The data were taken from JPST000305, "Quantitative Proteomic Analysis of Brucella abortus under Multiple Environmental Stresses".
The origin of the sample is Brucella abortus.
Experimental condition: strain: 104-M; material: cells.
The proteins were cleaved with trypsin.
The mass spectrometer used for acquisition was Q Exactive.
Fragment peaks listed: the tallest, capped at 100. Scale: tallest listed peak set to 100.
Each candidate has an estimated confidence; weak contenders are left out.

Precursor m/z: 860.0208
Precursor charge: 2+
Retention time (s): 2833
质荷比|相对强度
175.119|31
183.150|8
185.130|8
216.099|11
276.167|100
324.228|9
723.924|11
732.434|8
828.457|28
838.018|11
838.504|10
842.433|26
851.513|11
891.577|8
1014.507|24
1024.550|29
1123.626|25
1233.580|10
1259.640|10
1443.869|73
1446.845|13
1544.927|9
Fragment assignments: y1 = 175.119, b2 = 185.130, y2 = 276.167, int PIL = 324.228, y13-NH3++ = 723.924, y13++ = 732.434, y7 = 828.457, precursor-NH3++ = 851.513, b9 = 891.577, y9-NH3 = 1024.550, y10-NH3 = 1123.626, b14 = 1443.869, y13-NH3 = 1446.845, b15 = 1544.927
Shortlist:
1. IAAPILVGRPQVVETR - fairly high, 90%
Molecular formula: C77H135N23O21
Monoisotopic mass: 1718.0203 Da
Error: +3.9 ppm
Backbone bonds with an ion: 5 of 15
Residues whose order the peaks leave open: I1-A2, P4-R9, P10-E14